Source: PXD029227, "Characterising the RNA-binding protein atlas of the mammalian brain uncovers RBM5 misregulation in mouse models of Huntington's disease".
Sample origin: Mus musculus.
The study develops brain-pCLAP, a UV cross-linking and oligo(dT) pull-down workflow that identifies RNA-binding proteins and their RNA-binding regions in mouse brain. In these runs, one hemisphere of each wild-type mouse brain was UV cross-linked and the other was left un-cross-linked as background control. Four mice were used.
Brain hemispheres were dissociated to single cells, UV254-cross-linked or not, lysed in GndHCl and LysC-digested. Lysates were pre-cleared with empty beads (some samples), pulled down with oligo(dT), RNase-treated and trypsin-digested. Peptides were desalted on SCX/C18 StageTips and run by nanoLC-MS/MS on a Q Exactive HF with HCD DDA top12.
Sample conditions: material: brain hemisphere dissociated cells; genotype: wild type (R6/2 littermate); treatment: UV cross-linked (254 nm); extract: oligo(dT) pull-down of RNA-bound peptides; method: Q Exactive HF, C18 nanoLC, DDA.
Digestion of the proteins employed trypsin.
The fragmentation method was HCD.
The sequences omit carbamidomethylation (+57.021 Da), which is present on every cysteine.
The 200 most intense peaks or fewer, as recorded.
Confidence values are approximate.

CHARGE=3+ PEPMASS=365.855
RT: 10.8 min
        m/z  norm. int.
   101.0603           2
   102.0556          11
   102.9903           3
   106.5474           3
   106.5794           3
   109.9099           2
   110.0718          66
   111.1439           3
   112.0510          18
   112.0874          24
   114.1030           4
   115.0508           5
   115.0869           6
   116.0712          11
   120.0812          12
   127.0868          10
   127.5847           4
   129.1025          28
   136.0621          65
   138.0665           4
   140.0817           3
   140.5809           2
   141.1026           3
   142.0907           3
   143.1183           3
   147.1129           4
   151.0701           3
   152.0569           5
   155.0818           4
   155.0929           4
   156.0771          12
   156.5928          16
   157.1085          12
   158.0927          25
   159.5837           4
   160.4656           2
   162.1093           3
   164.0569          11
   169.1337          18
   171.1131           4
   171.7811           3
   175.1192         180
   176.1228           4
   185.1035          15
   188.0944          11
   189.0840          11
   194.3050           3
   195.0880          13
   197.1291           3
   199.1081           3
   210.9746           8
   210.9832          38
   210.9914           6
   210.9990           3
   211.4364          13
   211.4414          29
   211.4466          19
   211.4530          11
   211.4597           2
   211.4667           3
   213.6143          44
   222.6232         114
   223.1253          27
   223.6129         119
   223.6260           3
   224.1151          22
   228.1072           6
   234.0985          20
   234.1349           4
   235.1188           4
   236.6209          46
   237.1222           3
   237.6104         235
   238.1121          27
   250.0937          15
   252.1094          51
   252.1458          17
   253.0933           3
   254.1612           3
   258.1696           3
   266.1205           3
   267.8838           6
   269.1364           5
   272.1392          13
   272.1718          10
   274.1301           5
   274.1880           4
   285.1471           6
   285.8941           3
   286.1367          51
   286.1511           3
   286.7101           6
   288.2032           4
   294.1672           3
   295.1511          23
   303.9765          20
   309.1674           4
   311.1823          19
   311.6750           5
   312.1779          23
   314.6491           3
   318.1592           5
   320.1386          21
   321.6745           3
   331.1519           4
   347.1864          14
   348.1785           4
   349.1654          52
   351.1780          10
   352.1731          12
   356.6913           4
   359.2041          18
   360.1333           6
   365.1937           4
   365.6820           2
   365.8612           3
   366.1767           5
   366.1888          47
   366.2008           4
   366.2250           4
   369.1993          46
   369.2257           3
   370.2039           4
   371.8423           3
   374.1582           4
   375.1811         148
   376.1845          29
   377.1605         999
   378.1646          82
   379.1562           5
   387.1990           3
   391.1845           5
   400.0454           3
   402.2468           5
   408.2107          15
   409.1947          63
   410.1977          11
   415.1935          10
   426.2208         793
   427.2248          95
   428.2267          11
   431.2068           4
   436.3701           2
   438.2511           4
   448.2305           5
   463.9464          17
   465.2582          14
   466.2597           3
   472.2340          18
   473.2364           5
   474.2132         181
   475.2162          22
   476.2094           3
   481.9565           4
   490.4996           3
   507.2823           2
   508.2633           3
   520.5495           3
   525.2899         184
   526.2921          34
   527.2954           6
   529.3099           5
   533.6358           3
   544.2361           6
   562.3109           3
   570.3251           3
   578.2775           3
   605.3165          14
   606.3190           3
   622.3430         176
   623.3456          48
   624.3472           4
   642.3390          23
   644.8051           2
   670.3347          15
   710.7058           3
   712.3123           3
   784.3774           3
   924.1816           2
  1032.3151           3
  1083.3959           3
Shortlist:
1. RM[Dioxidation]GPPVGGHR - fairly confident
Intensity explained: 73%
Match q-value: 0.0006
From protein: Heterogeneous nuclear ribonucleoprotein L (Hnrnpl, Q8R081)
Position in protein: 341-350
Species: Mus musculus
Observed mass: 1094.543 Da
Residues the ladder does not order: R1-M2
Marked peaks:
110.07,Imm-H
112.09,Imm-R-NH3
115.05,int(GG)
127.09,int(GP-CO)
155.08,int(GP)
156.59,y2++
157.11,y1-H2O+
158.09,y1-NH3+
169.13,int(PV-CO)
175.12,y1+
176.12,y1+ isotope
185.10,y3++
189.08,b3++
195.09,int(GH)
197.13,int(PV)
213.61,y4++
237.61,b4++
238.11,b4++ isotope
252.11,int(GGH)
286.14,b5++
294.17,y2-H2O+
295.15,y2-NH3+
311.68,y6++
312.18,y2+
320.14,b2+
349.17,a3+
351.18,int(VGGH)
352.17,y3-NH3+
360.13,b3-NH3+
369.20,y3+
370.20,y3+ isotope
377.16,b3+
378.16,b3+ isotope
408.21,y4-H2O+
409.19,y4-NH3+
410.20,y4-NH3+ isotope
426.22,y4+
427.22,y4+ isotope
428.23,y4+ 2nd isotope
448.23,int(PVGGH)
474.21,b4+
475.22,b4+ isotope
508.26,y5-NH3+
525.29,y5+
526.29,y5+ isotope
527.30,y5+ 2nd isotope
605.32,y6-NH3+
606.32,y6-NH3+ isotope
622.34,y6+
623.35,y6+ isotope
624.35,y6+ 2nd isotope
642.34,a6+
670.33,b6+
784.38,b8+